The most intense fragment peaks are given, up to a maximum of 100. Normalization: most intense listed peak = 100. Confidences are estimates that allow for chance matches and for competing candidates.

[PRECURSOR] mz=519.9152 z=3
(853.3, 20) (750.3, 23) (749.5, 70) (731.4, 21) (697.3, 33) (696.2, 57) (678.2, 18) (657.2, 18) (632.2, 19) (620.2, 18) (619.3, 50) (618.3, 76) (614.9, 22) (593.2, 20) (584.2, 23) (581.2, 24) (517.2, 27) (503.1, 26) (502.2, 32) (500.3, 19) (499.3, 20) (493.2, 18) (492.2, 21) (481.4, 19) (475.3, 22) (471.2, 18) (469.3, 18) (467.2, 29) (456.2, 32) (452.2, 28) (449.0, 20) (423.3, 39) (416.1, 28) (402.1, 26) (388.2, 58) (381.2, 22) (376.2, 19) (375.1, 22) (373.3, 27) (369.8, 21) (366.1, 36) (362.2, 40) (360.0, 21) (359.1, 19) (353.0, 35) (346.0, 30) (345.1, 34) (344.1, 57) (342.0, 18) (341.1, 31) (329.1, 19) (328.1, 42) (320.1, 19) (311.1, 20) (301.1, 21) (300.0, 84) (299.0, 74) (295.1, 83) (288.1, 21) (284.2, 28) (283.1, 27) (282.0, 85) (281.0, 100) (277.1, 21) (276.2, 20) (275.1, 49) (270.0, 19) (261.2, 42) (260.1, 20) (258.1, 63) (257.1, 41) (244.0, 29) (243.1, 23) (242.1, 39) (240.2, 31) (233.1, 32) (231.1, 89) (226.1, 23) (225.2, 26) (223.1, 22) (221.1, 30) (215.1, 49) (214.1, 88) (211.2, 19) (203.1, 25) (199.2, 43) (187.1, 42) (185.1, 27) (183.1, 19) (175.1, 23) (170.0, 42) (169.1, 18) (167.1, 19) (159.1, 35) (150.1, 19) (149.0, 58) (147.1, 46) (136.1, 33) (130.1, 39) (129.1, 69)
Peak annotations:
295.1  b2
618.3  y5
749.5  y6
388.2  y3
696.2  b6
275.1  y2
147.1  y1
257.1  y2-H2O
366.1  b3
697.3  b6 isotope
467.2  b4
517.2  y4
581.2  b5
750.3  y6 isotope
375.1  y6²⁺
277.1  b2-H2O
499.3  y4-H2O
632.2  y11²⁺
Peptide call: FM(ox)ATNDLMTELQK
Confidence: 99%
Chemical formula: C66H108N16O23S2
Precursor mass error: +1.5 ppm
Matched intensity: 22%
Bonds covered: 11 of 12
Source protein: Cullin-associated NEDD8-dissociated protein 1 (Cand1, P97536)
Location: 24-36
Protein's organism: Rattus norvegicus
Residues the ladder does not order: F1-M2

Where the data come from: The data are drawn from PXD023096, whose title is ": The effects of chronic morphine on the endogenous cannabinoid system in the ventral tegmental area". Species sampled: Rattus norvegicus. Experimental condition: strain: Sprague Dawley; material: ventral tegmental area tissue; extract: RIPA lysate, SDS-PAGE in-gel trypsin digest. Recorded on Orbitrap Fusion Lumos. MS2 resolution: low (0.5 m/z tolerance).